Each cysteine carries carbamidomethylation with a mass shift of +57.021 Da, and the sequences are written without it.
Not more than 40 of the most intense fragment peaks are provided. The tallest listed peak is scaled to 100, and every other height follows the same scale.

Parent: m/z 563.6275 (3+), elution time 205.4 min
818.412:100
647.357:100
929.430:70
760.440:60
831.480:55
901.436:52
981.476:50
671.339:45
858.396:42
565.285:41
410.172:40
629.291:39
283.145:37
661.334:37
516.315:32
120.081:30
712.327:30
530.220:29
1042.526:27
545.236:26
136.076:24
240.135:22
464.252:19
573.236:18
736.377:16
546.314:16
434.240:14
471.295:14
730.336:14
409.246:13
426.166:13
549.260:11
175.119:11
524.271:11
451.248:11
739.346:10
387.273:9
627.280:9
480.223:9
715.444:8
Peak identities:
175.119,y1
387.273,y3
516.315,y4
530.220,b4
629.291,b5
647.357,y5
712.327,b6-H2O
730.336,b6
760.440,y6
831.480,y7
858.396,b7
901.436,a8
929.430,b8
1042.526,b9
Suggested sequence: DREEVTQALMEIVR
ID confidence: 0.99
Modified residues: none
Formula: C70H121N21O25S
Precursor mass error: +2.6 ppm
Explained intensity: 47%
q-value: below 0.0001
Observed mass: 1687.861 Da
Order taken from the database: D1-E4, I12-V13

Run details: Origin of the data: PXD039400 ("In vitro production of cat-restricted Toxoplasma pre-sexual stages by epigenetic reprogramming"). Species listed for the study: Homo sapiens and Toxoplasma gondii RH. Enzyme used for proteolysis: trypsin. The spectra were recorded on Q Exactive HF.